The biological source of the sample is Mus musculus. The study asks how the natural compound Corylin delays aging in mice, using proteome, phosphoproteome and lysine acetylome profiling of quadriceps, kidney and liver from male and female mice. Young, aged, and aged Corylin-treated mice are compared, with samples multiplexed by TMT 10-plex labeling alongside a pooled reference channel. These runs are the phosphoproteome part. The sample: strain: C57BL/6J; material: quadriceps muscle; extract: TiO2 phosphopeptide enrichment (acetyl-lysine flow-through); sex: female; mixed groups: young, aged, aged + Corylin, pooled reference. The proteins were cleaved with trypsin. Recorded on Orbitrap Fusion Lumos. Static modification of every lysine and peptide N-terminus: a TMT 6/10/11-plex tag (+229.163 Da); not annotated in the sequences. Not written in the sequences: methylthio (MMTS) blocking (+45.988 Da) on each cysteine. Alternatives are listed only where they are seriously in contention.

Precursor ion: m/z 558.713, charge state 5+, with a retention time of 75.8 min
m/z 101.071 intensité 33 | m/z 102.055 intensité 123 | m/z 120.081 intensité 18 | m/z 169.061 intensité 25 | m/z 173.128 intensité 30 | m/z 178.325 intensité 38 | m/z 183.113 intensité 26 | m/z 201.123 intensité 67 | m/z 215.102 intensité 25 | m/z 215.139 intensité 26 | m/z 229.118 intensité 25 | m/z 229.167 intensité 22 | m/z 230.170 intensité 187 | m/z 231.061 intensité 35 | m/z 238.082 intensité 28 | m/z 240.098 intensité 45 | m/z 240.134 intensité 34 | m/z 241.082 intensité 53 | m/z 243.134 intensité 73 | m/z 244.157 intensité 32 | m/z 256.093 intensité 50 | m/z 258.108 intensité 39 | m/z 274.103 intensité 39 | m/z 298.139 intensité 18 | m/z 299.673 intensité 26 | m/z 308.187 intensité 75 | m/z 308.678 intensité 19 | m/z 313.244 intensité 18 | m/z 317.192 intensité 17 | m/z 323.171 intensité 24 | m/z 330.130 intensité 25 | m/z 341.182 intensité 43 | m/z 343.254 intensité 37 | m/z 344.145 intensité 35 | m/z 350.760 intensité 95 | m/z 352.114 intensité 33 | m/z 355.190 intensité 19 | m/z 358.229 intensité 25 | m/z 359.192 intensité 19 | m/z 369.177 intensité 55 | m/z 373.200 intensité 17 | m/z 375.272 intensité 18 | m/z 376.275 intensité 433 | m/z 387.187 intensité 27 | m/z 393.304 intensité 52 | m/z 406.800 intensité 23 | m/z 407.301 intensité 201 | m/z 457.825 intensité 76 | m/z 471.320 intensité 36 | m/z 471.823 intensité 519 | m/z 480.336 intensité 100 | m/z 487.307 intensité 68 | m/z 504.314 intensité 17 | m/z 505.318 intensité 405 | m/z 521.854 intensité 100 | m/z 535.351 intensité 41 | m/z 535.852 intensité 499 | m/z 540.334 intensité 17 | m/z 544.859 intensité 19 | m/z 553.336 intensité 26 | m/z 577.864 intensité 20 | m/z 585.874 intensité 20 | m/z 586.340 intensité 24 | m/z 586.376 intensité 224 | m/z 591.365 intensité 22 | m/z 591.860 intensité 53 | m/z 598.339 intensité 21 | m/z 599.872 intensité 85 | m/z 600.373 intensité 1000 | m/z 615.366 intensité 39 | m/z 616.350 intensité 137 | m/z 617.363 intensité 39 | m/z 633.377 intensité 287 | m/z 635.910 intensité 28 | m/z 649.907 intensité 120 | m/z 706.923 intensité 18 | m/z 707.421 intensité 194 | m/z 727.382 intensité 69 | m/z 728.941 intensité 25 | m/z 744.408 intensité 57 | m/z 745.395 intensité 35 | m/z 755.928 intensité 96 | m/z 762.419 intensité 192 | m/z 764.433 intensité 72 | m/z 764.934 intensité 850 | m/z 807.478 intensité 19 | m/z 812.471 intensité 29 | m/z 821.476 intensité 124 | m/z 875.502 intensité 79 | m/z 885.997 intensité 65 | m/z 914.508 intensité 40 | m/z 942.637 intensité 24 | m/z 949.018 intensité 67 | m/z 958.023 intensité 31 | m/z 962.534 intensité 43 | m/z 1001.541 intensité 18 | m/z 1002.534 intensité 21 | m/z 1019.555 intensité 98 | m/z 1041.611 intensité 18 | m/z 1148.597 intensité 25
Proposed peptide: IKLEQQ[Deamidated]VDDLEGSLEQEK
Assignment confidence: 95%
Next best: nothing close
Molecular formula: C113[13C]12H208N25[15N]3O42 | Theoretical neutral mass: 2788.5315 Da | Observed mass: 2788.529 Da
Marked peaks: 101.07 is imm Q; 102.06 is imm E; 173.13 is int SL-CO; 183.11 is int SL-H2O; 201.12 is int SL; 215.10 is int VD; 215.14 is int LE-CO; 229.12 is int Q[Deamidated]V; 230.17 is tag ion; 231.06 is int DD; 240.10 is int EQ-H2O; 243.13 is int LE; 244.16 is y2-H2O^2; 256.09 is int EGS-H2O; 258.11 is int EQ; 274.10 is int EGS; 308.19 is y3-H2O^2; 308.68 is y3-NH3^2; 317.19 is y3^2; 330.13 is int VDD; 343.25 is b1; 344.15 is int Q[Deamidated]VD; 350.76 is b2^2; 373.20 is y4-NH3^2; 376.28 is y1; 387.19 is int LEGS; 407.30 is b3^2; 471.82 is b4^2; 487.31 is y2-H2O; 505.32 is y2; 535.85 is b5^2; 591.37 is b6-H2O^2; 591.86 is b6-NH3^2; 600.37 is b6^2; 615.37 is y3-H2O; 616.35 is y3-NH3; 633.38 is y3; 649.91 is b7^2; 707.42 is b8^2; 744.41 is y4-H2O; 745.40 is y4-NH3; 755.93 is b9-H2O^2; 762.42 is y4; 764.93 is b9^2; 812.47 is b10-H2O^2; 821.48 is b10^2; 875.50 is y5; 886.00 is b11^2; 914.51 is b12^2; 942.64 is b4; 949.02 is b13-H2O^2; 958.02 is b13^2; 962.53 is y6; 1001.54 is y7-H2O; 1002.53 is y7-NH3; 1019.56 is y7; 1148.60 is y8